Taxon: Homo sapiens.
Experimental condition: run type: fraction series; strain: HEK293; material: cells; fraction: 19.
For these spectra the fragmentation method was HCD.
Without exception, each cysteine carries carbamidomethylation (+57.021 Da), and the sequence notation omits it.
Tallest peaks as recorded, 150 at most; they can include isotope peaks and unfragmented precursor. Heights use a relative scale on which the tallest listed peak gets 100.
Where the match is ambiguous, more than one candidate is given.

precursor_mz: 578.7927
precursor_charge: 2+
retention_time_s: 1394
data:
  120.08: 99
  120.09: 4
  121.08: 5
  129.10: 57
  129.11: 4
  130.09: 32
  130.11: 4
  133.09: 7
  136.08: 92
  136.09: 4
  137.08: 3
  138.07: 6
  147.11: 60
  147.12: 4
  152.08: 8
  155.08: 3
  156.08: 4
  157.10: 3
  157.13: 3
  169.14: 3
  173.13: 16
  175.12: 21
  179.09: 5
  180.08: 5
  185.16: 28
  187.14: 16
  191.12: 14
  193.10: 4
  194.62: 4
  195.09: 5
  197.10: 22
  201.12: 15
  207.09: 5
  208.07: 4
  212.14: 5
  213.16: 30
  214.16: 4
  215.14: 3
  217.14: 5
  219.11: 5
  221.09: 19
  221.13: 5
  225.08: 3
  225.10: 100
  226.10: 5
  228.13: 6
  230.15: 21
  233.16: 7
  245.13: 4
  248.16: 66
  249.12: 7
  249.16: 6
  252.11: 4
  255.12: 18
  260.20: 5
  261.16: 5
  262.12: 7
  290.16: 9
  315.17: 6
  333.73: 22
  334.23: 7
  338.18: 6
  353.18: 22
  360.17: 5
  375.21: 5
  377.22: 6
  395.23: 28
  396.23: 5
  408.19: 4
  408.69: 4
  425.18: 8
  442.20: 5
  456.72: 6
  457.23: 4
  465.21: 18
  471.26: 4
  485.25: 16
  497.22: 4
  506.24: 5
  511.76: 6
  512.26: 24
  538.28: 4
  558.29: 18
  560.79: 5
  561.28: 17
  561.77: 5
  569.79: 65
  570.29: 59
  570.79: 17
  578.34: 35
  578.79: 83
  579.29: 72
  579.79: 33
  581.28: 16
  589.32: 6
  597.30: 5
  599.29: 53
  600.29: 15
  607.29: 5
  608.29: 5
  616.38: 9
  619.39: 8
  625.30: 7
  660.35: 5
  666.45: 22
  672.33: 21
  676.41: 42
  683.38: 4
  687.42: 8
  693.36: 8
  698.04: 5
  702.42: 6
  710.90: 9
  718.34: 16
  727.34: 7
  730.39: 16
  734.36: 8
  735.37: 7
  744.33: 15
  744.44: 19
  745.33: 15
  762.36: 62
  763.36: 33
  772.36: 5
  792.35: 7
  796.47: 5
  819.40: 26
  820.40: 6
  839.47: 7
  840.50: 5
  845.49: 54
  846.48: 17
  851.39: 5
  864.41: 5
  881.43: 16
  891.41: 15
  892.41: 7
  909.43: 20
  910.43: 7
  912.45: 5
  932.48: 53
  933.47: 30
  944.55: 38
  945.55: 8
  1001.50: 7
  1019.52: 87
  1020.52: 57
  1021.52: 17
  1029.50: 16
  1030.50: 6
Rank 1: HSLFNYFTK, confident
Elemental formula: C56H77N13O14
Share of listed intensity explained: 62%
Source protein: Splicing factor 3A subunit 1 (SF3A1, Q15459)
Protein's organism: Homo sapiens
Observed mass: 1155.571 Da
Order not fixed by the main ion series: none
Fragment assignments: 147.11 y1 +K, 248.16 y2 +T, 395.23 y3 +F, 558.29 y4 +Y, 672.33 y5 +N, 819.40 y6 +F, 932.48 y7 +L, 1019.52 y8 +S, 225.10 b2 +HS, 338.18 b3 +L, 485.25 b4 +F, 599.29 b5 +N, 762.36 b6 +Y, 909.43 b7 +F, 129.10 y1-H2O, 130.09 y1-NH3, 230.15 y2-H2O, 377.22 y3-H2O, 1001.50 y8-H2O, 207.09 b2-H2O, 581.28 b5-H2O, 891.41 b7-H2O, 197.10 a2, 734.36 a6, 881.43 a7, 569.79 precursor-H2O(2+), 578.79 precursor(2+), 173.13 SL-CO internal, 201.12 SL internal, 221.13 FT-CO internal, 233.16 LF-CO internal, 249.12 FT internal, 261.16 LF internal, 262.12 FN internal, 425.18 FNY internal, 120.08 imm. F, 136.08 imm. Y, 121.08 imm. F M+1, 130.11 y1-H2O M+1, 137.08 imm. Y M+1, 226.10 b2 M+1, 249.16 y2 M+1, 396.23 y3 M+1, 570.29 precursor-H2O(2+) M+1, 570.79 precursor-H2O(2+) M+2, 579.29 precursor(2+) M+1, 579.79 precursor(2+) M+2, 600.29 b5 M+1, 735.37 a6 M+1, 763.36 b6 M+1, 820.40 y6 M+1, 910.43 b7 M+1, 1020.52 y8 M+1, 1021.52 y8 M+2